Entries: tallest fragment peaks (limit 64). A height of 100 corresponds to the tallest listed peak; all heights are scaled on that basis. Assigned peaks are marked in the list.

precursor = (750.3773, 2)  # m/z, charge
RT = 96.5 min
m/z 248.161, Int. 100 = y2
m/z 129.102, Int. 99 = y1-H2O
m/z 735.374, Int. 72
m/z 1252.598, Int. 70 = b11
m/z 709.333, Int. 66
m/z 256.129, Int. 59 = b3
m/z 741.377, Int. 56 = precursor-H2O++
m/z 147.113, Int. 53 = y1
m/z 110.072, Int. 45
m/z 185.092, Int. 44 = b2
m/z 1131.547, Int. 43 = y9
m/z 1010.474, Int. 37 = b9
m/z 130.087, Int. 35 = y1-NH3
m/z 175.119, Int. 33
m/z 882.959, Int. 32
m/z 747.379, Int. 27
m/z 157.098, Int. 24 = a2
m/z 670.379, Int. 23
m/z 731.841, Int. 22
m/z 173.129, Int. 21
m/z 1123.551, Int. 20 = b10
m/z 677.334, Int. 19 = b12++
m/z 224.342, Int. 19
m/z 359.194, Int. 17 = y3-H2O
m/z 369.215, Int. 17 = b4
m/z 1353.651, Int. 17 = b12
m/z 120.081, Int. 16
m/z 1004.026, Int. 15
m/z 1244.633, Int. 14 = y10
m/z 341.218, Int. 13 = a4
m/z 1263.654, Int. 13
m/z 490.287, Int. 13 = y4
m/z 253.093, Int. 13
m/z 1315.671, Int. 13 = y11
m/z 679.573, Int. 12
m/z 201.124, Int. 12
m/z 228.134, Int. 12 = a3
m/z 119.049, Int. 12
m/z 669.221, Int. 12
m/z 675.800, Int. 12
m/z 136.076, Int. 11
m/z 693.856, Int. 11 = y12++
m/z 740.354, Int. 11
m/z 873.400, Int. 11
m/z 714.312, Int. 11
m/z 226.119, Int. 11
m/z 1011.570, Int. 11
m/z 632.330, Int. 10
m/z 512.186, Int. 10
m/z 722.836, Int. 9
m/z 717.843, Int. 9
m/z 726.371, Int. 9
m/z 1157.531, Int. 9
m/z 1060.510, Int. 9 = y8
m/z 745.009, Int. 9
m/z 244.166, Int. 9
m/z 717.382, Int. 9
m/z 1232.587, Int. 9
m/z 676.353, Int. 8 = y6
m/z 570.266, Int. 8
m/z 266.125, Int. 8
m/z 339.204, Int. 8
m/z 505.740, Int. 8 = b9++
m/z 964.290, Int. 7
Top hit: [+26.0157]-SAAIAC[+125.0477]RGEIETK (prob. 80%)

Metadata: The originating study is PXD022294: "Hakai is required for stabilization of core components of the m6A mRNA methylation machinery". Organism of origin: Drosophila melanogaster. Recorded for this sample: strain: S2R+; material: cells; genotype: control knockdown (lacZ dsRNA). Proteolytic enzyme: trypsin. For these measurements the instrument was Q Exactive Plus and fragmentation was done by HCD.